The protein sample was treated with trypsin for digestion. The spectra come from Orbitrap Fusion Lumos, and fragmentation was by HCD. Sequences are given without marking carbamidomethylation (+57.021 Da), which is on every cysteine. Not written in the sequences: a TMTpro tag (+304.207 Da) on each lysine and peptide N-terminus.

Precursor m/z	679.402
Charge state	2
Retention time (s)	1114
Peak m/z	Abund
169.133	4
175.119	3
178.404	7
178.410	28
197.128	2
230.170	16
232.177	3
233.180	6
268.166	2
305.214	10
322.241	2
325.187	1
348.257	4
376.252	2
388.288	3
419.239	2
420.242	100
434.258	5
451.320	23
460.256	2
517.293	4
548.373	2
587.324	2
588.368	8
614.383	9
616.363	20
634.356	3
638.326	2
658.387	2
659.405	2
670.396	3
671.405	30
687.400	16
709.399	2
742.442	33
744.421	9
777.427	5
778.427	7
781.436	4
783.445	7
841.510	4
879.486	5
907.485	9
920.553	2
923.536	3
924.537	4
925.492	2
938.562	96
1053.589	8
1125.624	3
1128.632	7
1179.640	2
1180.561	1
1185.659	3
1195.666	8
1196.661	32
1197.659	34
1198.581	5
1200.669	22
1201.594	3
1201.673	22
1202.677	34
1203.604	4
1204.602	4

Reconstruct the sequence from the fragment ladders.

With a charge of 2+, the precursor at m/z 679.402 amounts to 1356.789 Da as a neutral molecule.

y ions in order from the C-terminus, measured from water plus a proton (19.018):
y1 451.320: +432.302 = K(+304.21)
y2 614.383: +163.063 = Y
y3 671.405: +57.022 = G
y4 742.442: +71.037 = A
y5 841.510: +99.068 = V
y6 938.562: +97.052 = P
Beyond the last y ion, up to the whole peptide (MH+): 419.23 = D with the terminal +304.21

From the N-terminus, the b series, with one proton (1.007) as its origin:
b1 420.242: +419.235 = D with the terminal +304.21
b2 517.293: +97.051 = P
b3 616.363: +99.070 = V
b4 687.400: +71.037 = A
b5 744.421: +57.021 = G
b6 907.485: +163.064 = Y
Delta mass, final b ion to full peptide (MH+ minus water): 432.30 = K(+304.21)

Peptide match DPVAGYK; calc. mass 1356.790 Da.

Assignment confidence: very high
Ions assigned:
169.133  internal PV-CO
197.128  internal PV
268.166  internal PVA
305.214  tag ion
325.187  internal PVAG
420.242  b1
451.320  y1
517.293  b2
588.368  a3
614.383  y2
616.363  b3
659.405  a4
670.396  p-H2O^2+
671.405  y3
687.400  b4
742.442  y4
744.421  b5
841.510  y5
879.486  a6
907.485  b6
938.562  y6